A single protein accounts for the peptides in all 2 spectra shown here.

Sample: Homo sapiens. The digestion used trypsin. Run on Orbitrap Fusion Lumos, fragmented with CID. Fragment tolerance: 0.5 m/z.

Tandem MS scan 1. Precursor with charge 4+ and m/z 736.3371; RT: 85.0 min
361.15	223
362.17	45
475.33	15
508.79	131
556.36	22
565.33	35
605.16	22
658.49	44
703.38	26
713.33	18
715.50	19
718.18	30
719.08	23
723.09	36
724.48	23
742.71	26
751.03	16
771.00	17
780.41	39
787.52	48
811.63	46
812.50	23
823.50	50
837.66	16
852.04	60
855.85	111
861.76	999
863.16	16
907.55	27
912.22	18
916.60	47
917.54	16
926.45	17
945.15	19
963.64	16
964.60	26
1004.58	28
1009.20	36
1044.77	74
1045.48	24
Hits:
- (tmt)-RGAEEEDLGEEEEEGQAHLEDWR	99%
What each peak is: y2 at 361.15, y4 at 605.16, y5 at 718.18, b7++ at 508.79, b8++ at 565.33, b10++ at 658.49, b11++ at 723.09, b12++ at 787.52, b13++ at 852.04, b14++ at 916.60, b16++ at 1009.20, b21+++ at 861.76, b21-NH3+++ or b21-H2O+++ at 855.85, y2 iso1 at 362.17

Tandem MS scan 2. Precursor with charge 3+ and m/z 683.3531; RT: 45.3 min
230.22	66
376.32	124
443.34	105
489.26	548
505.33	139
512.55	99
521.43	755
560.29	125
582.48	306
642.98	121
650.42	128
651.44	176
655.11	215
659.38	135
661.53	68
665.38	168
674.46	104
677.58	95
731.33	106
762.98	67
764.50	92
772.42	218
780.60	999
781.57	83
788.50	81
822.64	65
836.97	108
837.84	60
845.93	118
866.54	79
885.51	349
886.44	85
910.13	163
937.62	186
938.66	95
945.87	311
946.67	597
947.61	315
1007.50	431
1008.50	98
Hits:
- (tmt)-SGDFQGADRPGPEEK(tmt)	99%
What each peak is: y1 at 376.32, y2 at 505.33, y4 at 731.33, y5 at 788.50, y6 at 885.51, y6++ at 443.34, y7++ at 521.43, y10++ at 642.98, y12++ at 780.60, y14++ at 866.54, b3 at 489.26, b5 at 764.50, b8 at 1007.50, b9++ at 582.48, b11++ at 659.38, b13++ at 772.42, b14++ at 836.97, y7-H2O++ at 512.55, b11-H2O++ at 650.42, precursor-H2O+++ at 677.58, y6 iso1 at 886.44, b8 iso1 at 1008.50

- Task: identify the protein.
  Capping protein-inhibiting regulator of actin dynamics (CRACD, Q6ZU35).

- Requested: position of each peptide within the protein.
  RGAEEEDLGEEEEEGQAHLEDWR (394-416), SGDFQGADRPGPEEK (468-482).

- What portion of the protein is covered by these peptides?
  38 of 1233 residues; coverage 3%.